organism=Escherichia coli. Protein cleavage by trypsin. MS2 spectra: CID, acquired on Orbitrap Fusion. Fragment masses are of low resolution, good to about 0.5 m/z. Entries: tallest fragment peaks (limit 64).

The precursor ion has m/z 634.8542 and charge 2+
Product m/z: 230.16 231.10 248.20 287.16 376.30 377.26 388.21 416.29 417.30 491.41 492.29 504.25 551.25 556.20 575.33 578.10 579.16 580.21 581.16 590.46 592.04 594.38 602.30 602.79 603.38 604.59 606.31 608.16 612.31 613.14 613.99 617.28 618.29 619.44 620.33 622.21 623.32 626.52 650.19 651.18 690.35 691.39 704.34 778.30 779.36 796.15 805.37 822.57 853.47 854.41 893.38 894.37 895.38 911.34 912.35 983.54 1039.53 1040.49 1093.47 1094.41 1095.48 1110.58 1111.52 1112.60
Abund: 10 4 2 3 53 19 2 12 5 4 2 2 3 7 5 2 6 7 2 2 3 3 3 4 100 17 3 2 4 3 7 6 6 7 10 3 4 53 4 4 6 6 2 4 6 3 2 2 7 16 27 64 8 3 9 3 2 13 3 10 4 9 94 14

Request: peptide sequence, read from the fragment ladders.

Neutral precursor mass: 1267.694 Da, from m/z 634.8542 at charge 2+.

y ladder from the C-terminus, baseline water + proton = 19.018:
y1 376.30: +357.28 = K(+229.16)
y2 491.41: +115.11 = D
y3 619.44: +128.03 = Q
y4 690.35: +70.91 = A
y5 853.47: +163.12 = Y
How far from the last y ion to MH+? 415.23 = possibly W, or A + D, or E + G, or S + V, after taking off the terminal +229.16

b-ion series, N-terminus onward, starting at 1.007 (a proton):
b1 287.16: +286.15 = G with the terminal +229.16
b2 416.29: +129.13 = E
b3 579.16: +162.87 = Y
b5 778.30: +199.14 = possibly A + Q
b6 893.38: +115.08 = D
Taking water and the last b ion from MH+ leaves 357.31 = K(+229.16)

The spectrum is assigned to (tmt)-GEYAQDK(tmt), calculated mass 1267.681 Da.

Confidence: 0.99
Explained peaks: 287.16: b_1, 376.30: y_1, 388.21: a_2, 416.29: b_2, 491.41: y_2, 551.25: a_3, 579.16: b_3, 602.30: y_3-17, 619.44: y_3, 690.35: y_4, 778.30: b_5, 853.47: y_5, 893.38: b_6